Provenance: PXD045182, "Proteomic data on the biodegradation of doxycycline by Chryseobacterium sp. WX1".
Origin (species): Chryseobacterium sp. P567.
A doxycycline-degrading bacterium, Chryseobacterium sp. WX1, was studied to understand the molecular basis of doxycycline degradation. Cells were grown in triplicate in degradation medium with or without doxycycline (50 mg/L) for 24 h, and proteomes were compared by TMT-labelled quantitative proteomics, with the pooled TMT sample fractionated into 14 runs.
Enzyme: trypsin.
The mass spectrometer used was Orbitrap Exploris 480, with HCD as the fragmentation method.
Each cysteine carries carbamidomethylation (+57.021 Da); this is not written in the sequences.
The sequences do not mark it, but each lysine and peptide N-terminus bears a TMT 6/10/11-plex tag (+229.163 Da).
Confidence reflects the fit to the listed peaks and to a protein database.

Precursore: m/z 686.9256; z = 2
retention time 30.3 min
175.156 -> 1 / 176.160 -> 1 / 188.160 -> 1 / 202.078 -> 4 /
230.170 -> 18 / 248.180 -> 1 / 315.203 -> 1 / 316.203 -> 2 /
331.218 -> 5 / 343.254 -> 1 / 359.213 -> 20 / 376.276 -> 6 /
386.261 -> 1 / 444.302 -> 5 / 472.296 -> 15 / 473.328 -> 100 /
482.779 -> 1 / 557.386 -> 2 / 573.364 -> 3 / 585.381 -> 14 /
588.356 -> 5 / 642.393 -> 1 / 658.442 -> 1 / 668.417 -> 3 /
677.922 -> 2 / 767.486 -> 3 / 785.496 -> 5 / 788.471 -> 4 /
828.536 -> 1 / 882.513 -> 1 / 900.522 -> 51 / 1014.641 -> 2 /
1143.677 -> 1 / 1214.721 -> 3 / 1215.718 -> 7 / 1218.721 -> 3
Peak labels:
230.17	intact tag
331.22	a1
359.21	b1
376.28	y1
444.30	a2
472.30	b2
473.33	y2
557.39	a3
585.38	b3
588.36	y3
668.42	b4-H2O
677.92	precursor-H2O^2+
767.49	b5-H2O
785.50	b5
788.47	y5
882.51	b6-H2O
900.52	b6
1014.64	y7
Best hit: EILTVDPK
Conf.: firm, 98%
Chemical formula: C57[13C]8H111N11[15N]2O18
Error: -0.9 ppm
Explained intensity: 88%
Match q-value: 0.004
Precursor neutral mass: 1371.837 Da
Stretches of unproven order: T4-V5